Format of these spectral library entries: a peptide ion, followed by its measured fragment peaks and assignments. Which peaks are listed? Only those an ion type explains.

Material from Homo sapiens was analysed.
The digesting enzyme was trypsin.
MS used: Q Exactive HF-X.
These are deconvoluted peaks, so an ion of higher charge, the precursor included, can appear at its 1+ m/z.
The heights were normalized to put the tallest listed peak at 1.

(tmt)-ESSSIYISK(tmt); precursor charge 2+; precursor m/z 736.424
230.170|0.216 [tag ion]
331.218|0.041 [a1]
359.212|0.078 [b1]
376.275|0.056 [y1]
418.249|0.012 [a2]
446.245|0.030 [b2]
463.307|0.114 [y2]
505.282|0.014 [a3]
533.277|0.034 [b3]
576.392|0.062 [y3]
592.314|0.014 [a4]
602.298|0.016 [b4-H2O]
620.309|0.092 [b4]
705.398|0.029 [a5]
715.383|0.022 [b5-H2O]
733.393|0.100 [b5]
739.455|0.082 [y4]
852.538|0.020 [y5]
868.460|0.015 [a6]
896.456|0.125 [b6]
939.571|0.020 [y6]
1009.540|0.057 [b7]
1026.603|0.019 [y7]
1096.574|0.020 [b8]
1113.636|0.039 [y8]
1471.845|1.000 [prec]
Assignment confidence: 99%

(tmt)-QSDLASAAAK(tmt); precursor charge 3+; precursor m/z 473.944
101.071|0.036 [imm Q]
230.114|0.029 [ASA internal]
230.170|1.000 [tag ion]
358.230|0.070 [b1]
376.276|0.595 [y1]
447.313|0.607 [y2]
518.350|0.424 [y3]
560.288|0.767 [b3]
589.388|0.078 [y4]
673.372|0.362 [b4]
676.420|0.049 [y5]
716.413|0.046 [a5]
744.409|0.178 [b5]
813.431|0.197 [b6-H2O]
831.441|0.051 [b6]
Assignment confidence: 99%

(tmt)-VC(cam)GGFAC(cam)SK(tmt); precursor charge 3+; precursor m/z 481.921
120.081|0.549 [imm F]
133.043|0.159 [imm C(cam)]
230.170|1.000 [tag ion]
301.243|0.103 [a1]
312.173|0.035 [y3^2+]
329.238|0.218 [b1]
376.275|0.453 [y1]
463.308|0.452 [y2]
546.290|0.064 [b3]
575.316|0.051 [a4]
603.312|0.537 [b4]
623.339|0.224 [y3]
694.376|0.081 [y4]
722.385|0.235 [a5]
750.379|0.308 [b5]
821.420|0.038 [b6]
Assignment confidence: 99%

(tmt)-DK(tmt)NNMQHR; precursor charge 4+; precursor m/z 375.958
101.071|0.061 [imm Q]
104.053|0.232 [imm M]
110.071|0.461 [imm H]
112.087|0.057 [imm R-NH3]
156.593|0.093 [y2^2+]
157.109|0.018 [y1-H2O]
158.093|0.104 [y1-NH3]
175.119|0.711 [y1]
212.109|0.052 [y3-NH3^2+]
230.170|0.351 [tag ion]
294.167|0.044 [y2-H2O]
295.151|0.057 [y2-NH3]
312.178|0.408 [y2]
345.197|0.135 [b1]
422.225|0.059 [y3-H2O]
423.210|0.363 [y3-NH3]
440.237|0.399 [y3]
522.780|0.021 [b5-NH3^2+]
531.294|0.071 [b5^2+]
554.250|0.030 [y4-NH3]
571.278|0.036 [y4]
674.461|0.176 [a2]
702.455|0.332 [b2]
788.503|0.546 [a3]
816.499|0.968 [b3]
902.547|0.757 [a4]
913.515|0.114 [b4-NH3]
930.542|1.000 [b4]
Assignment confidence: 99%